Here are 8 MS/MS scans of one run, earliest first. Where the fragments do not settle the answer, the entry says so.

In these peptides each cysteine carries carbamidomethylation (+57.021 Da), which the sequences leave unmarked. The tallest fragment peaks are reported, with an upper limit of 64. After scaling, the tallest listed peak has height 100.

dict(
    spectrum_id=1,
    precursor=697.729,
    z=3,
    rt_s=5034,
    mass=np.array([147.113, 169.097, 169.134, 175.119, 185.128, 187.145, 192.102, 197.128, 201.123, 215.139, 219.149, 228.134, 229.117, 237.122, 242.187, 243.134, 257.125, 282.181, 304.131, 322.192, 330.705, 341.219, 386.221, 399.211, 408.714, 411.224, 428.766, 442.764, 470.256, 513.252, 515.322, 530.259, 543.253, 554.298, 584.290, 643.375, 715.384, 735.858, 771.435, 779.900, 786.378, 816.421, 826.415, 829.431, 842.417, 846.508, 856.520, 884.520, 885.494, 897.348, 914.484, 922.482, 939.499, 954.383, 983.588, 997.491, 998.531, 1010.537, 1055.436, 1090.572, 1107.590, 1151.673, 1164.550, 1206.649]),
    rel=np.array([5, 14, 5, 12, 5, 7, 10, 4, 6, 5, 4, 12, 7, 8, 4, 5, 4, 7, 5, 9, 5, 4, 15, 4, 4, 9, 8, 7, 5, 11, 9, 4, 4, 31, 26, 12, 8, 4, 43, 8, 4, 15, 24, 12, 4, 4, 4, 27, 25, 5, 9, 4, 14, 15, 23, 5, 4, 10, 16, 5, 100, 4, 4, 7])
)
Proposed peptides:
- KISSVQQIVPALELANSHR via the M+1 peak, near certain
Interpreted peaks:
  1107.590 y10
  771.435 b7
  554.298 y10++
  884.520 b8
  584.290 y5
  826.415 y7
  983.588 b9
  386.221 b7++
  939.499 y8
  169.097 PA internal
  175.119 y1
  643.375 b6
  228.134 VQ internal
  513.252 y4
  1010.537 y9
  411.224 PALE internal
  322.192 b6++
  515.322 b5
  1206.649 y11
  282.181 PAL internal
  442.764 b8++
  201.123 IS internal
  1090.572 y10-NH3
  215.139 LE-CO internal
  185.128 AL internal
  470.256 y8++
  169.134 VP-CO internal
  243.134 LE internal
  922.482 y8-NH3
  856.520 a8
  1151.673 b11
  257.125 QQ internal
  341.219 QIV internal
  197.128 VP internal
  399.211 y3
  242.187 b2

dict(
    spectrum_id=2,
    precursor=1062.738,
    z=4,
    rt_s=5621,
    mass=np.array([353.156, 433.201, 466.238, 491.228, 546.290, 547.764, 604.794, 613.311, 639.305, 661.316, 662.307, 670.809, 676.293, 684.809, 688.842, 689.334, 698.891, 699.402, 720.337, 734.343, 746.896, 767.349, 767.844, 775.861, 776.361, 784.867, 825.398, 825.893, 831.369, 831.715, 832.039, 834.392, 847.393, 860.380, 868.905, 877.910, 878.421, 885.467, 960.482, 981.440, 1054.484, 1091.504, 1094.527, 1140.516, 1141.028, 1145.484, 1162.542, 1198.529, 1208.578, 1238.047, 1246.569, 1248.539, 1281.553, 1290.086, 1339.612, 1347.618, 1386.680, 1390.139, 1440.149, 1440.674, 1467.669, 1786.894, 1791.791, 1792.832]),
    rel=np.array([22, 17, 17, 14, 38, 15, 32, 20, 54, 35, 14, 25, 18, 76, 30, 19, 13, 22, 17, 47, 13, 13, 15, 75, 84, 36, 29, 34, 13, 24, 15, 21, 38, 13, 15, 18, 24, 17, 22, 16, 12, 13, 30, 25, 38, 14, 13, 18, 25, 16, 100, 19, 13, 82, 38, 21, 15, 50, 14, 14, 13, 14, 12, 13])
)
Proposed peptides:
- TNHIGHTGYLNCVTVSPDGSLCASGGKDGQAMLWDLNDGK via the M+2 peak, very likely
Interpreted peaks:
  1246.569 y24++
  776.361 b14-NH3++
  1290.086 y25++
  684.809 b12++
  775.861 b14-H2O++
  1390.139 y27++
  734.343 b13++
  546.290 y5
  847.393 y7
  1339.612 y26++
  784.867 b14++
  661.316 y6
  825.893 b15-NH3++
  604.794 b11++
  1094.527 b10
  825.398 b15-H2O++
  1208.578 b11
  1140.516 y22++
  353.156 b3
  960.482 y8
  1347.618 y12
  834.392 b15++
  676.293 b12-NH3++
  877.910 b16++
  433.201 y4
  466.238 b4
  1238.047 y24-NH3++
  981.440 b9
  868.905 b16-H2O++
  547.764 b10++
  491.228 b9++
  1467.669 b13
  1162.542 y10
  860.380 y25+++
  1091.504 y9
  1281.553 y25-NH3++
  831.369 y24+++

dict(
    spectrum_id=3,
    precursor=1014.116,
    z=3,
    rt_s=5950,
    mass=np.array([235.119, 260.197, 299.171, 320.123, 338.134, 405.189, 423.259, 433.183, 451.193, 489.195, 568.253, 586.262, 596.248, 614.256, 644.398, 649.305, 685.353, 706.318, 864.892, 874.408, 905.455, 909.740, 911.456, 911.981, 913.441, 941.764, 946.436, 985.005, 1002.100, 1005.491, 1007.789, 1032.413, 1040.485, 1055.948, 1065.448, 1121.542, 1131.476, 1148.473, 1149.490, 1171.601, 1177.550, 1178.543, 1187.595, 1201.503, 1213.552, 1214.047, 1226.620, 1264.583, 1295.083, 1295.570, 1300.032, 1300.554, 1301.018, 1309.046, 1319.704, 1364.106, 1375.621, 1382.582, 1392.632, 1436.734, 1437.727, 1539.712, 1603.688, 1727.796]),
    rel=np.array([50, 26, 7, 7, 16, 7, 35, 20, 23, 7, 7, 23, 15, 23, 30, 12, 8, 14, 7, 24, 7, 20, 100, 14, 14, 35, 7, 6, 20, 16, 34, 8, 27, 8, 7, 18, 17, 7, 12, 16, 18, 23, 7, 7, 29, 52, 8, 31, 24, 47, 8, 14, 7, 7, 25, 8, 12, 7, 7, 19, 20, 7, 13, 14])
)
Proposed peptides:
- ESPHYGEYSVYSTFQSHEPEFDYLK via the M+1 peak, near certain
Interpreted peaks:
  911.456 y7
  1214.047 y20++ isotope
  235.119 PH internal
  423.259 y3
  1007.789 precursor-H2O+++
  1264.583 y10
  1213.552 y20++
  1040.485 y8
  260.197 y2
  1295.083 y21++
  1178.543 y9 isotope
  586.262 a5
  614.256 b5
  451.193 b4
  433.183 b4-H2O
  1177.550 y9
  1131.476 b10-H2O
  596.248 b5-H2O
  1727.796 y14
  1375.621 y11-NH3
  1149.490 b10
  1300.032 b22-H2O++
  1055.948 b18-H2O++
  685.353 y5
  1032.413 b9-H2O
  489.195 PEFD internal
  1392.632 y11
  1539.712 y12
  1309.046 b22++

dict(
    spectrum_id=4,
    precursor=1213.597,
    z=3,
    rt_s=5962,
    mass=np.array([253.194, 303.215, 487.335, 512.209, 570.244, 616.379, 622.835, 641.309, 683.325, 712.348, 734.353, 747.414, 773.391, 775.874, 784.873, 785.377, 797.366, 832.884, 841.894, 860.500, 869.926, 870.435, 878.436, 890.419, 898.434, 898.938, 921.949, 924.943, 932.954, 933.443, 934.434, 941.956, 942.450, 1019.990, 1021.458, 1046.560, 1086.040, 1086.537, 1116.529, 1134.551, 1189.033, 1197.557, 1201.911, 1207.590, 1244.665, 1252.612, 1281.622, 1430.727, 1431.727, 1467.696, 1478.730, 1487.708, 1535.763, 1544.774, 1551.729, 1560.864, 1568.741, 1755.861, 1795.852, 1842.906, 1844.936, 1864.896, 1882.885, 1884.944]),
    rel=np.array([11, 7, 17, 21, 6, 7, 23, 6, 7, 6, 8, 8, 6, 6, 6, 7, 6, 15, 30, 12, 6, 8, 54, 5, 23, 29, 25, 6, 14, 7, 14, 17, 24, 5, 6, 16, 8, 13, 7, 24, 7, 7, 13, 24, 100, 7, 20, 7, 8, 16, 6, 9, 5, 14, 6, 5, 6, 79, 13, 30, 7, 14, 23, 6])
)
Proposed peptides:
- FNGGGHLNHSIFWTNLSPNGGGEPTGELMEAIKR via the M+1 peak, near certain
Interpreted peaks:
  1244.665 y11
  1755.861 y17
  878.436 y17++
  1842.906 y18
  841.894 b15++
  898.938 b16++ isotope
  921.949 y18++
  1134.551 b11
  1207.590 precursor-NH3+++
  942.450 b17++ isotope
  622.835 y11++
  898.434 b16++
  1882.885 b17
  512.209 PNGGGE internal
  1281.622 b12
  941.956 b17++
  487.335 y4
  1467.696 b13
  1046.560 y9
  832.884 b15-H2O++
  934.434 b9
  932.954 b17-H2O++
  1544.774 y15
  1864.896 b17-H2O
  1086.537 y21++ isotope
  1795.852 b16
  860.500 y7
  870.435 y17-NH3++ isotope
  747.414 y6
  734.353 b13++
  1086.040 y21++
  1431.727 y13 isotope
  1197.557 b23++
  1430.727 y13
  785.377 b14++ isotope
  1116.529 b11-H2O
  303.215 y2
  616.379 y5
  683.325 b7
  933.443 b17-NH3++
  1189.033 b23-NH3++
  1252.612 y23++
  869.926 y17-NH3++
  1551.729 b14-NH3
  570.244 b6
  1568.741 b14
  797.366 b8
  641.309 b12++
  1021.458 b10
  775.874 b14-H2O++
  784.873 b14++

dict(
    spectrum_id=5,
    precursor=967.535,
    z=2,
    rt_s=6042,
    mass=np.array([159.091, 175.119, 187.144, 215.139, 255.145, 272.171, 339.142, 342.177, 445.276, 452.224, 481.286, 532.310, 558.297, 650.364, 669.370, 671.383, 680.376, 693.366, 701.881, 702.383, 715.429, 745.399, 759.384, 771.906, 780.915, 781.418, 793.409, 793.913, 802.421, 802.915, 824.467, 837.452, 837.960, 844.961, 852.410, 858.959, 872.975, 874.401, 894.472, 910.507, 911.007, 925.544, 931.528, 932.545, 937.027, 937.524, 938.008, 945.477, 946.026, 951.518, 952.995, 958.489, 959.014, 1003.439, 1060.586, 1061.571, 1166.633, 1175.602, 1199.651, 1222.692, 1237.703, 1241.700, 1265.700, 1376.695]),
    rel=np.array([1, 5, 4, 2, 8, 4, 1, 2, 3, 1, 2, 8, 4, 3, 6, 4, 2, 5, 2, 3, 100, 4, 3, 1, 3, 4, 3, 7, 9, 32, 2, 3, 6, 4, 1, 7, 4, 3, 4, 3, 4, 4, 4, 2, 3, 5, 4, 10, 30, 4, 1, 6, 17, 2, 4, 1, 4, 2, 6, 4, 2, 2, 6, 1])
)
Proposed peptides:
- [+43.0058]-APIRPDLVNFVHSNIAK, likely
Interpreted peaks:
  959.014 precursor-NH3++
  802.421 b14++
  532.310 y5
  858.959 b15++
  793.913 b14-NH3++
  669.370 y6
  1265.700 b11
  693.366 b6
  911.007 y16++ isotope
  894.472 b16++
  745.399 b13++
  1166.633 b10
  445.276 y4
  910.507 y16++
  793.409 b14-H2O++
  481.286 b4
  701.881 b12++
  1237.703 a11
  1241.700 y11
  339.142 HSN internal
  452.224 HSNI internal

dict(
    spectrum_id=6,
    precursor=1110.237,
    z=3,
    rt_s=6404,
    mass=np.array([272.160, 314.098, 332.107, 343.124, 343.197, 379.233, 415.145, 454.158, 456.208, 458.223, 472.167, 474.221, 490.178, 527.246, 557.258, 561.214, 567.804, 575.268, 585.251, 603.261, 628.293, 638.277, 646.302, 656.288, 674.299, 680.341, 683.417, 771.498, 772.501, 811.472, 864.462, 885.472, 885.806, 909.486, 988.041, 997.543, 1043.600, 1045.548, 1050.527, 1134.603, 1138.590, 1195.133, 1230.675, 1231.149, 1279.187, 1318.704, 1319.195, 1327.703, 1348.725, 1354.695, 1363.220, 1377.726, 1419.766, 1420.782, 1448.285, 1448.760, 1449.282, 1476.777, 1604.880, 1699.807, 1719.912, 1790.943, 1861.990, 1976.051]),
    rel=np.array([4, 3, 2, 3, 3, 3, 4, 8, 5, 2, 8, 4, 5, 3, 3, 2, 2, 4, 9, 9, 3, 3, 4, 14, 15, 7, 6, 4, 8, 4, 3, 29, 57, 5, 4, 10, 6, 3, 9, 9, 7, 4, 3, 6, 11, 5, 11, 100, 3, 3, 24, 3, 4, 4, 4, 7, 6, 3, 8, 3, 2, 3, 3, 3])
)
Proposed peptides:
- ESDTGLAPPALWDLAADKQTLHGEQPLQVAR via the M+1 peak, near certain
Interpreted peaks:
  1327.703 y24++
  1363.220 y25++
  674.299 b7
  656.288 b7-H2O
  1319.195 y24-NH3++
  1279.187 y23++
  997.543 y9
  603.261 b6
  585.251 b6-H2O
  1134.603 y10
  472.167 b5-H2O
  1604.880 y14
  680.341 PPALWD internal
  1138.590 y20++
  683.417 y6
  490.178 b5
  1318.704 y24-H2O++
  811.472 y7
  988.041 y18++
  575.268 a6
  1195.133 y21++
  415.145 b4-H2O
  1448.285 y27++
  272.160 TGL internal
  1419.766 y26++
  646.302 a7
  379.233 LAPP internal
  1790.943 y16
  1861.990 y17
  343.197 QTL internal
  1045.548 y19++
  314.098 b3-H2O
  1354.695 y25-NH3++
  1476.777 y13
  1348.725 y12
  1719.912 y15
  567.804 y10++
  332.107 b3

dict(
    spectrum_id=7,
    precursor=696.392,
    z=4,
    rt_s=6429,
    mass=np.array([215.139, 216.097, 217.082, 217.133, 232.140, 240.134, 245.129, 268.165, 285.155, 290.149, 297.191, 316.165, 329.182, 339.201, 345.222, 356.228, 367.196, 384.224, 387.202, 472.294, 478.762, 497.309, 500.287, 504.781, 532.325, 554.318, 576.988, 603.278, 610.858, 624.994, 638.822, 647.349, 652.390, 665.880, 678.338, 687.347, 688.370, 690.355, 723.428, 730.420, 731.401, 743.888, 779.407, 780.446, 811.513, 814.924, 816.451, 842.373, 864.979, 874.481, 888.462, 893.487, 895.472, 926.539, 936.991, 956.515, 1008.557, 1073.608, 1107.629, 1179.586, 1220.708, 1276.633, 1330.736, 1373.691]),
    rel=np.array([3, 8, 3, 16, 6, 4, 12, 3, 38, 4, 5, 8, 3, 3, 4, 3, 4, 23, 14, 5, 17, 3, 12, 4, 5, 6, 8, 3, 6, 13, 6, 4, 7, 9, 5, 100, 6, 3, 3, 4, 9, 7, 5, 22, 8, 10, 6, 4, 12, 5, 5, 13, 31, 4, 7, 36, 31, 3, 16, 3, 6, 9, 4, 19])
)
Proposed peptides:
- TKKPLSVELGPGIMGSIFDGIQRPLK via the M+1 peak, very likely
Interpreted peaks:
  893.487 y17++
  864.979 y16++
  731.401 y13++
  665.880 y12++
  811.513 y7
  576.988 y16+++
  652.390 b13-NH3++
  816.451 y15++
  926.539 y8
  1330.736 y12
  1073.608 y9

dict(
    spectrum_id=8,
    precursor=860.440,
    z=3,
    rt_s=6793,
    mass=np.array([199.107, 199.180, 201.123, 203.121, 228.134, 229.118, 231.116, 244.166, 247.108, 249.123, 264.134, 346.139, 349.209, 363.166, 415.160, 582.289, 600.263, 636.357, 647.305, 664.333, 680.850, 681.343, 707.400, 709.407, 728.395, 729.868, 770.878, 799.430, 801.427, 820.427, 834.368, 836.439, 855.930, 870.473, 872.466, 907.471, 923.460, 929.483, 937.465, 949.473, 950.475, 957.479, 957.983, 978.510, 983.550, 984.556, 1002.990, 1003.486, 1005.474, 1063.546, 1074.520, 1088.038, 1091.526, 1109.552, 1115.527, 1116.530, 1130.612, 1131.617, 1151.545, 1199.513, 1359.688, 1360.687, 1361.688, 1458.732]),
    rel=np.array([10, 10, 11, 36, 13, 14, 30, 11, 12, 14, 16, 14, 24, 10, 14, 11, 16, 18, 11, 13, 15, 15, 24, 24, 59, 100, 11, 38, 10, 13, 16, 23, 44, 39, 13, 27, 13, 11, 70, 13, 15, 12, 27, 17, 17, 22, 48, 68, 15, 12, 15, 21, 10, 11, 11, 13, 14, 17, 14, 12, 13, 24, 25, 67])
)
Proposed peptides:
- NHCYISILNIIQGEVDPTQVHK via the M+1 peak, long shot
Interpreted peaks:
  709.407 y6
  1116.530 b9 isotope
  1115.527 b9
  1109.552 y10

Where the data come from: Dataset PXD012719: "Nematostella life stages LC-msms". Organism: Nematostella vectensis. Enzymatic digestion was performed using trypsin. Acquisition: HCD on Q Exactive.